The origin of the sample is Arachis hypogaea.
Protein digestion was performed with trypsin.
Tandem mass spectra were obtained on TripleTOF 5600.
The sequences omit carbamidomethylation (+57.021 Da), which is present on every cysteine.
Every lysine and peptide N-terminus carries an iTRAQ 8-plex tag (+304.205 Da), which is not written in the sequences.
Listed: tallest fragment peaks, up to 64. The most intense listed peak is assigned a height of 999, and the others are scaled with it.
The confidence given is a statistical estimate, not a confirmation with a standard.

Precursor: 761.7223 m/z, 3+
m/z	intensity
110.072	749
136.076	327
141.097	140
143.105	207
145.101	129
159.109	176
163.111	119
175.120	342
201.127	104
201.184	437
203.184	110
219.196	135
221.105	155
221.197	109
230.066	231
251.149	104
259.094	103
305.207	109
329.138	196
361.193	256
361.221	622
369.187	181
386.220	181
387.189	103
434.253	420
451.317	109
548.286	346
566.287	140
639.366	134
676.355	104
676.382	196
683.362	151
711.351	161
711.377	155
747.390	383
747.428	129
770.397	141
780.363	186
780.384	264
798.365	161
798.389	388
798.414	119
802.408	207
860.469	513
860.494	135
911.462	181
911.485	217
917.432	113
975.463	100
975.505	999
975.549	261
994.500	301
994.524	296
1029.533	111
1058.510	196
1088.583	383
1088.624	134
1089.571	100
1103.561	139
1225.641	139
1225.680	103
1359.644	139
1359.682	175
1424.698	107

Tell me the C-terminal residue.
Arginine (R)

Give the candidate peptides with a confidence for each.
ENYSIM(ox)HLDLASLDSVR
Chance of being right: 0.99

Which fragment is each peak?
imm H: 110.072
imm Y: 136.076
y1+: 175.120
internal HL: 251.149
y3+: 361.221
b1+: 434.253
b2+: 548.286
y6+: 676.355
a3+: 683.362
b3+: 711.351
y7+: 747.390
a4+: 770.397
b4-H2O+: 780.384
b4+: 798.389
y8+: 860.494
b5+: 911.485
y9+: 975.505
b6+: 1058.510
y10+: 1088.583
y11+: 1225.641
b9-CH4SO+: 1359.682

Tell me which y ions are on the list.
y1, y3, y6, y7, y8, y9, y10 and y11.

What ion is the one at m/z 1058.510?
The peak at m/z 1058.510 is assigned to b6+, which represents the first 6 residues (ENYSIM), charge 1+.

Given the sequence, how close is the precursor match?
Calculated m/z: 761.7246; error: -3.0 ppm.

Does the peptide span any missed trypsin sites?
No.